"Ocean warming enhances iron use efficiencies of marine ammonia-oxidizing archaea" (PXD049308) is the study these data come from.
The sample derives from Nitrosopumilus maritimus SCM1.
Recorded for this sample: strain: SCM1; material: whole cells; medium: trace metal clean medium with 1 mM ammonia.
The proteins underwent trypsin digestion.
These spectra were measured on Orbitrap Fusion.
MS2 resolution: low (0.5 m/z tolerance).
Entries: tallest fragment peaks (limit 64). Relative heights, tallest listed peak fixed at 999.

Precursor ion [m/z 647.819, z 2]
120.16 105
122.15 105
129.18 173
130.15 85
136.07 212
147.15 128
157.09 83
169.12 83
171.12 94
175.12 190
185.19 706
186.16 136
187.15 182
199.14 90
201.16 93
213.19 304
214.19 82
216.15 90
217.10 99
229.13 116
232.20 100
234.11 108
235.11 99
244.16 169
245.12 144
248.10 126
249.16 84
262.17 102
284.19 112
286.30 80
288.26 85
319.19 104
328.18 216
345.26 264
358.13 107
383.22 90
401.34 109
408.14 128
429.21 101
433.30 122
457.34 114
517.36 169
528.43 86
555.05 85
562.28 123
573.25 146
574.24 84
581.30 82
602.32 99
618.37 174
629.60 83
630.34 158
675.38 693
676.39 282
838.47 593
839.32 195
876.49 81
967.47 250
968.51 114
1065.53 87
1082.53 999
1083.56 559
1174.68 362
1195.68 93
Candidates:
* VIDEYGTGDIGR (confidence 0.99)
Mods: none | Elemental formula: C55H87N15O21 | Calculated mass: 1293.6201 Da | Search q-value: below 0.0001 | Source protein: MscS Mechanosensitive ion channel (Nmar_1773, A9A3W9) | Protein positions: 530-541 | Organism: Nitrosopumilus maritimus
Ions assigned: {"y10": 1082.53, "a2": 185.19, "y7": 675.38, "y8": 838.47, "y10 13C": 1083.56, "b2": 213.19, "y7 13C": 676.39, "y3": 345.26, "y9": 967.47, "b3": 328.18, "Imm-Y": 136.07, "y8 13C": 839.32, "y1": 175.12, "y6": 618.37, "y5": 517.36, "y9 13C": 968.51, "b4": 457.34, "a4": 429.21, "y2": 232.20, "b5-H2O": 602.32, "y11": 1195.68, "y1-H2O": 157.09}